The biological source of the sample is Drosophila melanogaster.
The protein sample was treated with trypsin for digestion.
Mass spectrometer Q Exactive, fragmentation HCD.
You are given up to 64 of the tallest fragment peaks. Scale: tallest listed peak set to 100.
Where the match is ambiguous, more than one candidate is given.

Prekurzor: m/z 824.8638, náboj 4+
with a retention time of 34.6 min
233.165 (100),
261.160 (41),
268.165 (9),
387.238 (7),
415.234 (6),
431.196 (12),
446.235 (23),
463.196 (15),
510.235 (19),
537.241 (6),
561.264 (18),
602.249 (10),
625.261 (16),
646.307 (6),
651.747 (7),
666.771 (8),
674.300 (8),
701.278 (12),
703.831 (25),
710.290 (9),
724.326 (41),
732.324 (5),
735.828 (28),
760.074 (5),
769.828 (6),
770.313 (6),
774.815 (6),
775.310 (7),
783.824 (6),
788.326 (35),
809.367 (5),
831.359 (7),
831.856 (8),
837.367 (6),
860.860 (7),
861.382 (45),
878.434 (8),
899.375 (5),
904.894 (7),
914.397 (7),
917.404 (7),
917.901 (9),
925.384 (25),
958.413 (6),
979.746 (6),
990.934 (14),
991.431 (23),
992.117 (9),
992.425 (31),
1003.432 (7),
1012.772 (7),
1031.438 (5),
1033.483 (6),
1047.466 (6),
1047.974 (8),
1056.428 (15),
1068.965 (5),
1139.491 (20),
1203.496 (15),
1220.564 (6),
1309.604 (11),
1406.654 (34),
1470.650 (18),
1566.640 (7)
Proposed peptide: FIVNEGHHYGHGDESFPGLFMHYDTSM(ox)R (99%)
Mass error: +0.6 ppm; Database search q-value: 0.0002; From protein: Larval serum protein 2 (Lsp2, Q24388); Protein's organism: Drosophila melanogaster; Neutral mass: 3295.426 Da; Order not fixed by the main ion series: F1-I2, N4-H11, G12-D13, E14-S15, P17-G18, T25-S26, M27-R28
Ion assignments:
a2: 233.165
b2: 261.160
int PGL: 268.165
int FPGL: 415.234
b11 3+: 431.196
y4-CH4SO: 446.235
y7 2+: 463.196
y4: 510.235
y5-CH4SO: 561.264
y9 2+: 602.249
y5: 625.261
b11 2+: 646.307
y12-CH4SO 2+: 703.831
y6-CH4SO: 724.326
b13 2+: 732.324
y12 2+: 735.828
y6-H2O: 770.313
y6: 788.326
y13 2+: 809.367
b15-H2O 2+: 831.359
b15-NH3 2+: 831.856
y7-CH4SO: 861.382
b16-H2O 2+: 904.894
y15 2+: 917.404
y15 2+ iso1: 917.901
y7: 925.384
y25 3+: 979.746
b18 2+: 990.934
b18 2+ iso1: 991.431
b26 3+: 992.425
y17 2+: 1003.432
y26 3+: 1012.772
b19 2+: 1047.466
b19 2+ iso1: 1047.974
y8: 1056.428
y9-CH4SO: 1139.491
y9: 1203.496
y11-CH4SO: 1309.604
y12-CH4SO: 1406.654
y12: 1470.650